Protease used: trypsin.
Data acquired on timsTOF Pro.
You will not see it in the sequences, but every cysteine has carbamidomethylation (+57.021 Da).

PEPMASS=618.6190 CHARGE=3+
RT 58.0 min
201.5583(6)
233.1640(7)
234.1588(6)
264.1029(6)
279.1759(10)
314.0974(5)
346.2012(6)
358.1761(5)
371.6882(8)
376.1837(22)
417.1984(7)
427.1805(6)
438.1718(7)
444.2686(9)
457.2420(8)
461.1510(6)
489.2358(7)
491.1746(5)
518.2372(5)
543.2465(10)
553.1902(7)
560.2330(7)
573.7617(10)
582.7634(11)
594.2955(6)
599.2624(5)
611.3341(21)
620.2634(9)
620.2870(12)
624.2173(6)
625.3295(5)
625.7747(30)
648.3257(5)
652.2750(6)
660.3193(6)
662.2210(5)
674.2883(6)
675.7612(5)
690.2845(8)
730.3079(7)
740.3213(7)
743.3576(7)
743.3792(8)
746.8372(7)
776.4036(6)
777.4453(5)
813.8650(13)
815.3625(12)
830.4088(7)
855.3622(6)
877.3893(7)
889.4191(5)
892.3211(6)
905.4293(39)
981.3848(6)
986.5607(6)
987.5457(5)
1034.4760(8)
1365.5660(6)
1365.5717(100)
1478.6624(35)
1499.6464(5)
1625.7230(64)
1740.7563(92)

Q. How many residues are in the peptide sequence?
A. Residue count: 15.

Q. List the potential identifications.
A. LDFIDSEEYMHQAQK
Conf.: near certain, 99%
Other candidates: none

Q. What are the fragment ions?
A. 1365.57 [y11], 1740.76 [y14], 1625.72 [y13], 905.43 [y7], 1478.66 [y12], 625.77 [y10(2+)], 376.18 [b3], 611.33 [y5], 1034.48 [y8], 371.69 [y6(2+)], 457.24 [y4-17], 560.23 [internal-YMHQ], 461.15 [internal-DSEE], 674.29 [y11-18(2+)], 594.30 [y5-17], 358.18 [b3-18]